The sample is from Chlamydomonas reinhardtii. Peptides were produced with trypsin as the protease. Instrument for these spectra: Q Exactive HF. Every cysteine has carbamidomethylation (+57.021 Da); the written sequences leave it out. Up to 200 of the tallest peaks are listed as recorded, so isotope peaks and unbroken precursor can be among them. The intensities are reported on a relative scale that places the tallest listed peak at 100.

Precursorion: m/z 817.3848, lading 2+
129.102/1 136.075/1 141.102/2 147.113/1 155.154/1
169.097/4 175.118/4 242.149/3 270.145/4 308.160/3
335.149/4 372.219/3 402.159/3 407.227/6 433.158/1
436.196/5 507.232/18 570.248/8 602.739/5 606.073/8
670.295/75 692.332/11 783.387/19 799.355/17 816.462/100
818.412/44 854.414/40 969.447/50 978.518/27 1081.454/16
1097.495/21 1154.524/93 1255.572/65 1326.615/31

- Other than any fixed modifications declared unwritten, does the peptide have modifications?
  Yes, this peptide has cyclisation to pyroglutamate on the N-terminus.

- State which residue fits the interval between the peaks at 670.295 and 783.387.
  Gap: 113.092 | Match: leucine or isoleucine (L/I) | Residue mass: 113.084

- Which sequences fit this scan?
  [-17.0265]-QVPATGQDAIYATCR
Confidence in the match: 99%

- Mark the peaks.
  1154.524 (y(10)), 670.295 (y(5)), 1255.572 (y(11)), 969.447 (y(8)), 854.414 (y(7)), 1326.615 (y(12)), 1097.495 (y(9)), 783.387 (y(6)), 507.232 (y(4)), 570.248 (PATGQD internal), 436.196 (y(3)), 175.118 (y(1)), 169.097 (PA internal), 335.149 (y(2)), 270.145 (PAT internal), 402.159 (TGQD internal), 308.160 (b(3)), 141.102 (PA-CO internal), 136.075 (Y immonium)

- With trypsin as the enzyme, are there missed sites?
  No missed sites.

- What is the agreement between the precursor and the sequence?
  Calculation gives m/z 817.3856, hence an error of -1.0 ppm.

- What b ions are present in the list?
  b3.